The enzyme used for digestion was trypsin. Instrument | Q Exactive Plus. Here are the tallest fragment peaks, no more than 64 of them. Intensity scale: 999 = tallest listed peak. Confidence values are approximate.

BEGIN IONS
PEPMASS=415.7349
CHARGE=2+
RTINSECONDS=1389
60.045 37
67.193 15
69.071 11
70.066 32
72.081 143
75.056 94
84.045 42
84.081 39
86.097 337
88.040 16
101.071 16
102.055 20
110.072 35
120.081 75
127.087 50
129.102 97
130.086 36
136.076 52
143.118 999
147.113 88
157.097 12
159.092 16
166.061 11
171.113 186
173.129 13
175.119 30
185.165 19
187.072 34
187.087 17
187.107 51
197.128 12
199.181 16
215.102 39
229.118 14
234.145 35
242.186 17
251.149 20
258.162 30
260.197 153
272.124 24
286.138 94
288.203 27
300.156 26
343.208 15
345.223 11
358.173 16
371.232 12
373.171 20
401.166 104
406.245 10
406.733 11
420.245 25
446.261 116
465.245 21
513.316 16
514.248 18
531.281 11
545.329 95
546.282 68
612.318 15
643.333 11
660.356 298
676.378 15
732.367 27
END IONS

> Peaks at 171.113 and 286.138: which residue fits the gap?
The gap equals 115.025 and corresponds to aspartate (D), which has a residue mass of 115.027.

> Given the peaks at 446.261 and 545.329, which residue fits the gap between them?
Delta = 99.068; match: valine (V) (residue mass 99.068).

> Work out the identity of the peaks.
147.113 y1, 260.197 y2, 446.261 y4, 545.329 y5, 660.356 y6, 171.113 b2, 286.138 b3, 129.102 y1-H2O, 130.086 y1-NH3, 242.186 y2-H2O, 371.232 y3-H2O, 643.333 y6-NH3, 143.118 a2, 406.733 precursor-H2O²⁺, 157.097 int. VG, 187.072 int. GE, 187.107 int. DV-CO, 215.102 int. DV, 229.118 int. ID, 272.124 int. DVG, 300.156 int. GEI, 401.166 int. DVGE, 72.081 immonium V, 84.045 immonium E-H2O, 84.081 immonium K-NH3, 86.097 immonium L/I, 88.040 immonium D, 102.055 immonium E

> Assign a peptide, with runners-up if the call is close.
GIDVGEIK
How sure: 99%

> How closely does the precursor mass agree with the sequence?
That is an error of +0.9 ppm, since the calculated m/z is 415.7345.

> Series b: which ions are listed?
b2 and b3.

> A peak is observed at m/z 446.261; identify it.
At m/z 446.261: y4, corresponding to the last 4 residues (GEIK), charge 1+.

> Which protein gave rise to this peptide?
Uncharacterized protein (NEZAVI_LOCUS9567, A0A9P0HDZ8), residues 81 to 88.